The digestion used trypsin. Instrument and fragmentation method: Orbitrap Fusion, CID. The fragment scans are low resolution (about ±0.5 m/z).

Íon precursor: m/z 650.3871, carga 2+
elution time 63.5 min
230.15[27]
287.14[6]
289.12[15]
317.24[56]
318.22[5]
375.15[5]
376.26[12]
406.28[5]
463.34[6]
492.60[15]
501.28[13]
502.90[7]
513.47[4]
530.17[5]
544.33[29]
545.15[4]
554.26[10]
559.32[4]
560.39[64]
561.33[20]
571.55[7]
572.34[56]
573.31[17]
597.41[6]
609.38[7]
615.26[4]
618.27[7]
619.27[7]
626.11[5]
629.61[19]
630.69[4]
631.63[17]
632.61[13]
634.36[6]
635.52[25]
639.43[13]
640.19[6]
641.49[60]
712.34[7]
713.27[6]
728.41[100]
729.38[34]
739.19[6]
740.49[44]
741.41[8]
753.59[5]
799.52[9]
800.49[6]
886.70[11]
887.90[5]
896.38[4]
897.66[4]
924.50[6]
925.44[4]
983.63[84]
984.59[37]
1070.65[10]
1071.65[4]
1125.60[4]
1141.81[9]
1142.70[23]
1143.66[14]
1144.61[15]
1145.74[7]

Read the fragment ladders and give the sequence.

Neutral mass 1298.760 Da (precursor m/z 650.3871, 2+).

The y ladder begins at 19.018 (water plus a proton) and is read from the C-terminus:
y1 376.26: +357.24 = K(+229.16)
y2 463.34: +87.08 = S
y3 560.39: +97.05 = P
y5 728.41: +168.02 = a mass that would fit A + P
y6 799.52: +71.11 = A
y7 886.70: +87.18 = S
y8 983.63: +96.93 = P
Final y -> MH+: 316.14 = S with the terminal +229.16

Start at 1.007 (a proton) and follow the b series from the N-terminus:
b1 317.24: +316.23 = S with the terminal +229.16
b3 501.28: +184.04 = a mass that would fit A + L/I, or P + S
b4 572.34: +71.06 = A
b6 740.49: +168.15 = a mass that would fit A + P
b8 924.50: +184.01 = a mass that would fit A + L/I, or P + S
Step from the last b ion to MH+ less water: 357.26 = K(+229.16)

Together the steps give [TMT6plex]-SPSA{168.15}PSK[TMT6plex], with each open stretch written as its mass.

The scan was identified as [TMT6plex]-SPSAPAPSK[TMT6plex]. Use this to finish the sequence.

168.15 = PA (calculated 168.090)
Total: 1298.760 Da calculated, 1298.760 Da from the precursor.

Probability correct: 99%
Explained peaks:
728.41  y5
983.63  y8
560.39  y3
641.49  p-H2O^2+
572.34  b4
317.24  b1
740.49  b6
984.59  y8 13C
729.38  y5 13C
544.33  a4
561.33  y3 13C
573.31  b4 13C
492.60  y8^2+
289.12  a1
501.28  b3
376.26  y1
886.70  y7
554.26  b4-H2O
799.52  y6
741.41  b6 13C
800.49  y6 13C
924.50  b8
463.34  y2
925.44  b8 13C